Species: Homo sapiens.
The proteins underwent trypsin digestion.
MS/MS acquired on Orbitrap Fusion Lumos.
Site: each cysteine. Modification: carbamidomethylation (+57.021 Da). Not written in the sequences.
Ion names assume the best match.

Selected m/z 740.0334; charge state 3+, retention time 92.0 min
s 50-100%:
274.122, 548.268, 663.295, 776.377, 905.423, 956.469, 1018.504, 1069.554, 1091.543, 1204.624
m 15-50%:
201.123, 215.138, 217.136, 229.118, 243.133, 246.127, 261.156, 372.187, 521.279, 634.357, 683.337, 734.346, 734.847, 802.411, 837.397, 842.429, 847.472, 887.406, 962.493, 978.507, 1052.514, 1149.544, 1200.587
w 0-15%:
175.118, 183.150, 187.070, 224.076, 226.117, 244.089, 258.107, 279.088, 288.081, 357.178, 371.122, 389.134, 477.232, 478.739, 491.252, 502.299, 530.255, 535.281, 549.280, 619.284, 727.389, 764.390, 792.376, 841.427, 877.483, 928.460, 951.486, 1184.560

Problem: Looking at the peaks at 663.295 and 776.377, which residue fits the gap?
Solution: Difference 113.082, in line with leucine or isoleucine (L/I) (residue mass 113.084).

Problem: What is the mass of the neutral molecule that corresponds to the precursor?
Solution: 2217.078 Da = 3 × (m/z − 1.00728).

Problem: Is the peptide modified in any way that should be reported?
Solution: Modifications to report: none.

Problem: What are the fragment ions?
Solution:
| m/z | ion |
|---|---|
| 261.156 | y2 |
| 491.252 | y4 |
| 246.127 | y4(2+) |
| 548.268 | y5 |
| 663.295 | y6 |
| 776.377 | y7 |
| 905.423 | y8 |
| 1018.504 | y9 |
| 1149.544 | y10 |
| 229.118 | b2 |
| 357.178 | b3 |
| 842.429 | b7 |
| 956.469 | b8 |
| 478.739 | b8(2+) |
| 1069.554 | b9 |
| 535.281 | b9(2+) |
| 1200.587 | b10 |
| 372.187 | y3-H2O |
| 530.255 | y5-H2O |
| 887.406 | y8-H2O |
| 1052.514 | b9-NH3 |
| 201.123 | a2 |
| 215.138 | int LE-CO |
| 243.133 | int LE |
| 258.107 | int EQ |

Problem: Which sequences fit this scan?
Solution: VEQEKLDNLMLELDGTENK
Estimated confidence: 99%

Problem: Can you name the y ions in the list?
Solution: y2, y4, y5, y6, y7, y8, y9 and y10.

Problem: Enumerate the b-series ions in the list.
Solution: b2, b3, b7, b8, b9 and b10.

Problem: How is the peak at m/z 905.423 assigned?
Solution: The peak at m/z 905.423 belongs to y8, i.e. the last 8 residues (ELDGTENK), charge 1+.

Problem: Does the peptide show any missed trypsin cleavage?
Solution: 1, on the C-terminal side of K5.